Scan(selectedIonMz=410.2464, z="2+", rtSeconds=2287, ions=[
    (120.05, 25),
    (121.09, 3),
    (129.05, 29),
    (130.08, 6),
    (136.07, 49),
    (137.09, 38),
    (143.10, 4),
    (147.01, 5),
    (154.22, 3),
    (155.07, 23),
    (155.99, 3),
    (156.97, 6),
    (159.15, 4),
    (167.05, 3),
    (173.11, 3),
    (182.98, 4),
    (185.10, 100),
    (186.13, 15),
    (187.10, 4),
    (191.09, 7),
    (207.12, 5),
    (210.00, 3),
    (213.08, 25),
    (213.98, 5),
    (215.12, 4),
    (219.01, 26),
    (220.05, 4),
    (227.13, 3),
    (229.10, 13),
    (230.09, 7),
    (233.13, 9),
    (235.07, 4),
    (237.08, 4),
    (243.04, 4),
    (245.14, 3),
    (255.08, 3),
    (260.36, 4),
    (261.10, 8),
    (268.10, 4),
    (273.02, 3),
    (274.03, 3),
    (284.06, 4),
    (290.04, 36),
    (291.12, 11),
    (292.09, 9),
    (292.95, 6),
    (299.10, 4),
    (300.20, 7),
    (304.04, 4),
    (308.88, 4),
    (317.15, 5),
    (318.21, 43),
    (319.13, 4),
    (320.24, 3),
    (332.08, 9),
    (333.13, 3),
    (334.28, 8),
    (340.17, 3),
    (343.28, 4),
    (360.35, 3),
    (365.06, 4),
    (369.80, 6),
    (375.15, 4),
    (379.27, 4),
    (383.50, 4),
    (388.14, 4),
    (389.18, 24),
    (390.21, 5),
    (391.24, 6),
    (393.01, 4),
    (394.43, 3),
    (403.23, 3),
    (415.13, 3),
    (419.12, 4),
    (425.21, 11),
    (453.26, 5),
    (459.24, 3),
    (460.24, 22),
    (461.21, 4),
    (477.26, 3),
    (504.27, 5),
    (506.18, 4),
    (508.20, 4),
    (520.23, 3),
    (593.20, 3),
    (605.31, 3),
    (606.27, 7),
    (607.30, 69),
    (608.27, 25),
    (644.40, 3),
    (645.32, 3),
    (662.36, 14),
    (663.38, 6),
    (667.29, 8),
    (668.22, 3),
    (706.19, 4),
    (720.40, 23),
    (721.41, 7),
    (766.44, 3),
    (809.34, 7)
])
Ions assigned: F immonium (120.05); Y immonium (136.07); y1 (155.07); a2 (185.10); b2 (213.08); y2-18 (300.20); y2 (318.21); a3 (332.08); y3 (389.18); y3 M+1 (390.21); y4 (460.24); y4 M+1 (461.21); y5 (607.30); y5 M+1 (608.27); y6 (720.40); y6 M+1 (721.41)
Match: VLFAAYK(+8.01) [very high, 99%]
Formula: C35[13C]6H62N6[15N]2O9; Mass error: +0.1 ppm; Protein match: DNA-directed RNA polymerase II subunit RPB11 (RPB11, P38902); Position in protein: 56-62; Species: Saccharomyces cerevisiae

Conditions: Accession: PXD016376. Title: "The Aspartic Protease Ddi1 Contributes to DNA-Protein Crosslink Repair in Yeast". Derived from Saccharomyces cerevisiae. Conditions of this sample: material: chromatin fraction. The sample was digested using trypsin. Fragment spectra were generated by HCD and measured on Orbitrap Fusion. Low-resolution MS/MS; allow 0.5 m/z on fragment masses.